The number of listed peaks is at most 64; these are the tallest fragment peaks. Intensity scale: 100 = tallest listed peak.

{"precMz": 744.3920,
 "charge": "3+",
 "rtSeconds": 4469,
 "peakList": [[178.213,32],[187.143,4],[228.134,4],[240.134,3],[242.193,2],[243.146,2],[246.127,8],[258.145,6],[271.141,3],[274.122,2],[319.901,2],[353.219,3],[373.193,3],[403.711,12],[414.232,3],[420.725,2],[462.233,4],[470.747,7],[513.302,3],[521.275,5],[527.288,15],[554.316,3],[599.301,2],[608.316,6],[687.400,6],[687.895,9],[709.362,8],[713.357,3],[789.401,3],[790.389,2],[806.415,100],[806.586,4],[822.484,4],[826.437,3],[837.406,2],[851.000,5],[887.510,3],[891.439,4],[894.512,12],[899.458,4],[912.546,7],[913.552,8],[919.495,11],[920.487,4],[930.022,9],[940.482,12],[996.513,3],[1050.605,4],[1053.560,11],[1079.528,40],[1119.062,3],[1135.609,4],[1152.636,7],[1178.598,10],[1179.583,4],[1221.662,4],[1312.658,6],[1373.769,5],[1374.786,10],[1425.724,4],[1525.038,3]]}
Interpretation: VK[GG]QENLNLVC[Carbamidomethyl]IPTSFQAR, 98%
Modifications: a diglycine remnant of ubiquitin on K2 and carbamidomethylation on C10
Molecular formula: C96H159N29O30S
Bonds covered: 10 of 17
Source protein: Ribose-5-phosphate isomerase (RPIA, P49247)
Taxon: Homo sapiens
Fragment ions:
228.13	NL internal
246.13	C[Carbamidomethyl]I-CO internal
274.12	C[Carbamidomethyl]I internal
403.71	y7 2+
462.23	b7-NH3 2+
470.75	b7 2+
521.28	y4
527.29	b8 2+
608.32	y5
709.36	y6
713.36	b5
806.42	y7
826.44	b6
919.50	y8
920.49	b15-H2O 2+
940.48	b7
1053.56	b8
1079.53	y9
1135.61	b9-NH3
1152.64	b9
1178.60	y10
1312.66	b10

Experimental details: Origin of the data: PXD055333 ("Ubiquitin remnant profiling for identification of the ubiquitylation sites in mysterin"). Species sampled: Homo sapiens. Recorded for this sample: strain: HEK293T; material: cells; genotype: mysterin RING finger and RZ finger mutant (H4014N/H4509A) overexpression; extract: K-ε-GG ubiquitin remnant peptide enrichment. The peptides come from proteins digested with trypsin. Acquired on Orbitrap Fusion Lumos with HCD.